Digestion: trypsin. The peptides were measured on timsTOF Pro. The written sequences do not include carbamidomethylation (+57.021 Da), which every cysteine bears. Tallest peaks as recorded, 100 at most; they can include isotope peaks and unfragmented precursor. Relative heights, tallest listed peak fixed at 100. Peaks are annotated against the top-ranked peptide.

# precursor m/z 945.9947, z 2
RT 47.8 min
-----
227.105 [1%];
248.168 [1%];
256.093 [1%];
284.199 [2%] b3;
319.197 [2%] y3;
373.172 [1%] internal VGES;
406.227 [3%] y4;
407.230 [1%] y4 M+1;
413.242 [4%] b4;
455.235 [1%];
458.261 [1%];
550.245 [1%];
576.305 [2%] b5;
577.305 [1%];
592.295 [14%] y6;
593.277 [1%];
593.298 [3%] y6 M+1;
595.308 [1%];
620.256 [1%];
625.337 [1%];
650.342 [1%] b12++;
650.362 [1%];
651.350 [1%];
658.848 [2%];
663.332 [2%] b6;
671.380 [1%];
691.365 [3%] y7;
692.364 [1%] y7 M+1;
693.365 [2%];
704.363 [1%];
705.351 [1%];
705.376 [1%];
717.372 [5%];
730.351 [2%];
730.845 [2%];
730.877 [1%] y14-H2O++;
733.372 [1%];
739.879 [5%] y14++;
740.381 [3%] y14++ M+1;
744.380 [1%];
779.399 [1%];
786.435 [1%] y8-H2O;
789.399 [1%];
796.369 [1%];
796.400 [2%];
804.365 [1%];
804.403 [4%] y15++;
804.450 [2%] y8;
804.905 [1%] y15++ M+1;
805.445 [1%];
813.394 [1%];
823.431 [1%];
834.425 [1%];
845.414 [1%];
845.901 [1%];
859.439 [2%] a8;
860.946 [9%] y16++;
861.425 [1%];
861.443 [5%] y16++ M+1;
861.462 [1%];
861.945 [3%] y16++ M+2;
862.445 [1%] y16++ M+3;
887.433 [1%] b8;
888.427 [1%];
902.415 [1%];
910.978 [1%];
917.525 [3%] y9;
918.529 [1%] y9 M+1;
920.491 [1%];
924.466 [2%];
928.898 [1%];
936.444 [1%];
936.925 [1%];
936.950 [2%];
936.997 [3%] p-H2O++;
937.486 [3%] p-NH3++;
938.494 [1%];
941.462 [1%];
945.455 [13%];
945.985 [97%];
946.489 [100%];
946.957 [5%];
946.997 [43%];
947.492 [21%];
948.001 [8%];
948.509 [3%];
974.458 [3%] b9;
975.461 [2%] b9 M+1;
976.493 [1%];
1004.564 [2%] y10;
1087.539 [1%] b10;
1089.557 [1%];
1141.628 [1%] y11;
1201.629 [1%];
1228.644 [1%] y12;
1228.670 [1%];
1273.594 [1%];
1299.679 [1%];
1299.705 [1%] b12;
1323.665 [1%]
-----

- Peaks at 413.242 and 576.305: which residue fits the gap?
  The step is 163.063; tyrosine (Y) has residue mass 163.063 and matches it.

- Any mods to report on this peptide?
  Yes, this peptide has deamidation on Q4.

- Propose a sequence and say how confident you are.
  #1 AVLQ[Deamidated]YSSHSLLVGESATK (prob. 99%)

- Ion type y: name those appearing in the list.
  y3, y4, y6, y7, y8, y9, y10, y11, y12, y14, y15 and y16.

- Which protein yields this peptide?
  N(4)-(beta-N-acetylglucosaminyl)-L-asparaginase (IZO911_LOCUS42165, A0A815PE36, Adineta steineri), residues 103 to 120; the same sequence is also encoded elsewhere (other genes: 7).

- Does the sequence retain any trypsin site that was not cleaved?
  It has none.

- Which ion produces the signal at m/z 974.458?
  m/z 974.458 is identified as b9, representing the first 9 residues (AVLQYSSHS), charge 1+.